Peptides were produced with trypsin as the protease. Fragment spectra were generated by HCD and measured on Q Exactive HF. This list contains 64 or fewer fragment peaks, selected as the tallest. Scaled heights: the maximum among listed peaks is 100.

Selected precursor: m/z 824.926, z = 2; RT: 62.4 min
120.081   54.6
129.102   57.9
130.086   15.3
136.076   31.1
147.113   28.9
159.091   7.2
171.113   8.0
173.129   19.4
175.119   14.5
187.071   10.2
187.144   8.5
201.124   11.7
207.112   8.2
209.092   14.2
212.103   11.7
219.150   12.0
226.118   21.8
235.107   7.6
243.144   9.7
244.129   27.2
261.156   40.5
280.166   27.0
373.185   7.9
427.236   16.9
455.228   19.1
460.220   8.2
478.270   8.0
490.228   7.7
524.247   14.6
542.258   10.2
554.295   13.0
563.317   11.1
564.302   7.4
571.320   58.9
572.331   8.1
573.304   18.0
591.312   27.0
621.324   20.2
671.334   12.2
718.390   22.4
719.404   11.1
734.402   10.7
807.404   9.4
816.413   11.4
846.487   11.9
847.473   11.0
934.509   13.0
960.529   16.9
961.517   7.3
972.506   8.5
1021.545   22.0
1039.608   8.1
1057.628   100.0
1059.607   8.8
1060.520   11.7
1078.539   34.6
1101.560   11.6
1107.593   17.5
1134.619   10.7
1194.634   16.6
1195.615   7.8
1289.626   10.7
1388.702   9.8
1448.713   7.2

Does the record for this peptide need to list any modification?
Yes, the peptide has cyclisation to pyroglutamate on the N-terminus.

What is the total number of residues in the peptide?
14 residues long.

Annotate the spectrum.
y1 +K: 147.11
y2 +N: 261.16
y5 +PNV: 571.32
y6 +F: 718.39
y7 +K: 846.49
y8 +N: 960.53
y9 +F: 1107.59
y9^2: 554.30
y10 +S: 1194.63
b2 +[-17.0265]-QP: 209.09
b4 +VF: 455.23
b5 +S: 542.26
b9: 1078.54
b11 +PN: 1289.63
b12 +V: 1388.70
y1-18: 129.10
y1-17: 130.09
y2-18: 243.14
y2-17: 244.13
b5-18: 524.25
b9-18: 1060.52
a3: 280.17
a4: 427.24
p-17^2: 816.41
int FS-28: 207.11
int PN: 212.10
int FS: 235.11
immonium F: 120.08

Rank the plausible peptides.
[-17.0265]-QPVFSFNKFPNVNK (99%)

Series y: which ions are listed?
y1, y2, y5, y6, y7, y8, y9 and y10.

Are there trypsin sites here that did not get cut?
The missed-cleavage count is 1, with no cut after K8.

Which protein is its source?
Carbamoyl-phosphate synthase large subunit (SAMN05192540_3443, A0A1H4TE00, Maribacter dokdonensis), residues 900 to 913 (not unique: other genes encoding it, 2).

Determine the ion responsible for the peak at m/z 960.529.
That's y8 at m/z 960.529, in other words the last 8 residues (NKFPNVNK), charge 1+.